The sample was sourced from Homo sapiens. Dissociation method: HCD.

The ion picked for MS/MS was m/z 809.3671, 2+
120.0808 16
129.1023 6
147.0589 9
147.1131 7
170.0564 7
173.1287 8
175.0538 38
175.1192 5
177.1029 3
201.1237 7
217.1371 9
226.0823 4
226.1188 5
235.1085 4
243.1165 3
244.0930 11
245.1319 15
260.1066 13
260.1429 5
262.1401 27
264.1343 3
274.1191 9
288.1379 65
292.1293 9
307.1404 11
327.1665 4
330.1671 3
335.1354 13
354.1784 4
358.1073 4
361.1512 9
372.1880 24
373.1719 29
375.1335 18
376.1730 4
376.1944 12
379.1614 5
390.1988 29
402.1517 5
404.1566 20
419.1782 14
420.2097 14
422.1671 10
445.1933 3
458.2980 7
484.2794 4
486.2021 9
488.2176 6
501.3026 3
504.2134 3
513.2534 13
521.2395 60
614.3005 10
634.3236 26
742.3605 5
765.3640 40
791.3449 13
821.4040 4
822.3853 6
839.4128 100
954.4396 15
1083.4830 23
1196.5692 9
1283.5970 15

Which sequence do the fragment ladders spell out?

With m/z 809.3671 and charge 2+, the precursor has a neutral mass of 1616.720 Da.

y series, C-terminal end first, starting from the mass of water plus a proton (19.018):
y1 175.1192: +156.1014 = R
y3 376.1944: +201.0752 = possibly N + S (order not shown)
y4 513.2534: +137.0590 = H
y5 614.3005: +101.0471 = T
y6 742.3605: +128.0600 = Q
y7 839.4128: +97.0523 = P
y8 954.4396: +115.0268 = D
y9 1083.4830: +129.0434 = E
y10 1196.5692: +113.0862 = L/I
y11 1283.5970: +87.0278 = S
Mass difference, last y ion to MH+: 334.13 = a gap that this step does not resolve

b fragments, read from the N-terminus, starting with one proton (1.007):
b? 335.1354: +334.1281 = a gap that this step does not resolve
b? 422.1671: +87.0317 = S

The steps fix [gap 334.1281]SLEDPQTH[gap 201.0752]R, where a mass stands for residues that they leave open. Leu and Ile weigh the same, so both are written L.

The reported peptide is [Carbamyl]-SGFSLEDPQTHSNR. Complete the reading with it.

[Carbamyl]-SGF weighs 334.128, for the gap of 334.1281.
SN weighs 201.075, for the gap of 201.0752.
Total: 1616.718 Da calculated, 1616.720 Da from the precursor.

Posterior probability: 0.99
Peak labels: imm F = 120.0808; b(2)-H2O = 170.0564; y(1) = 175.1192; internal GFS-H2O = 274.1191; internal GFS = 292.1293; a(3) = 307.1404; internal PQT = 327.1665; internal SLE = 330.1671; b(3) = 335.1354; y(3) = 376.1944; b(4)-H2O = 404.1566; y(7)++ = 420.2097; b(4) = 422.1671; internal SLED = 445.1933; y(4) = 513.2534; y(5) = 614.3005; y(6) = 742.3605; y(7)-H2O = 821.4040; y(7)-NH3 = 822.3853; y(7) = 839.4128; y(8) = 954.4396; y(9) = 1083.4830; y(10) = 1196.5692; y(11) = 1283.5970